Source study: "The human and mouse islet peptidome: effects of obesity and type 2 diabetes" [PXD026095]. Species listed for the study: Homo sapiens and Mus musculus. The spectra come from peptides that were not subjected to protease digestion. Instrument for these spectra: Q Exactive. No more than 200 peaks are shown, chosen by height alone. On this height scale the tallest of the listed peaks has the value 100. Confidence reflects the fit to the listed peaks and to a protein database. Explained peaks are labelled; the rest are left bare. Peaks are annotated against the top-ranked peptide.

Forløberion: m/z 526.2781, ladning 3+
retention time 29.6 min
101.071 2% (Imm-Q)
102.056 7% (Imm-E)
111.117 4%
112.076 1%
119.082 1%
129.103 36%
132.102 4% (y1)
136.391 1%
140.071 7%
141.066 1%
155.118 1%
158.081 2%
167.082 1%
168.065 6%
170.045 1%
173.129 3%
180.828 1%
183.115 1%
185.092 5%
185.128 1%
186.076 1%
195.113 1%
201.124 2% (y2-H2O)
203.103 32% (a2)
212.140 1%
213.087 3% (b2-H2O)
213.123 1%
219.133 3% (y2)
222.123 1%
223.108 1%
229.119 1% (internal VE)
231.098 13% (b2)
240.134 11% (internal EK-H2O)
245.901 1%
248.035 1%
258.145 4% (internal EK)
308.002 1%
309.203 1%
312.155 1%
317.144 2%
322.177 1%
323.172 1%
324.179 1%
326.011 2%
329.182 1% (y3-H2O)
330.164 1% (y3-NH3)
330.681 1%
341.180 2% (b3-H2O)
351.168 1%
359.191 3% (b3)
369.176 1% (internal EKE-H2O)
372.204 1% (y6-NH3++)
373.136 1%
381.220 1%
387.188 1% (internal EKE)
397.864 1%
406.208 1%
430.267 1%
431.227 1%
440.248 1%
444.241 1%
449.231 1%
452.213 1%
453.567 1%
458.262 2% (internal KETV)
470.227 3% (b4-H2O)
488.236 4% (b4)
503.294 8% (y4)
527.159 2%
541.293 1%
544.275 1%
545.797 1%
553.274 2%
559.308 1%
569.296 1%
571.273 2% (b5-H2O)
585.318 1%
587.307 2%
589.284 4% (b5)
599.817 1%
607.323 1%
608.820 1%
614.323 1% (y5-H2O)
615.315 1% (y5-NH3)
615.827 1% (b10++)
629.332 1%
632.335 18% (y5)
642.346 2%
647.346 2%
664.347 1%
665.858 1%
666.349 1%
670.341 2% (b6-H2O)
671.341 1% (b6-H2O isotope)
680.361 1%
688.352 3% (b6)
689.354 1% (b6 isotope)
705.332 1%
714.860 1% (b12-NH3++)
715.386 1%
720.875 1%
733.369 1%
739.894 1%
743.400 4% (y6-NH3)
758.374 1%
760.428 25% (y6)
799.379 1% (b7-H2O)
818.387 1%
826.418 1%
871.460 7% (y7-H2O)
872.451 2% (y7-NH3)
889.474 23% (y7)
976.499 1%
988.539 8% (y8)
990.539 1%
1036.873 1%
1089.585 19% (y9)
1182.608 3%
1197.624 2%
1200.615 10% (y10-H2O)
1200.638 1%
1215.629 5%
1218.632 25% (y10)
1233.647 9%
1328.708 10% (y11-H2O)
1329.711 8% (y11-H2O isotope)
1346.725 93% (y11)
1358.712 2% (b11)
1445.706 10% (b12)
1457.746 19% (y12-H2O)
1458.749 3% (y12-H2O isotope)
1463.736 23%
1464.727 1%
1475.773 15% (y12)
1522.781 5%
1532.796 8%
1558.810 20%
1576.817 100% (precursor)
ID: TEKETVEKERQSI (confidence 0.99)
Elemental formula: C65H113N19O26 | Error: +1.3 ppm | Intensity explained: 72% | Cleavages seen: 12 of 12 | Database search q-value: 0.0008 | Neutral mass: 1575.812 Da | Residues whose order the peaks leave open: none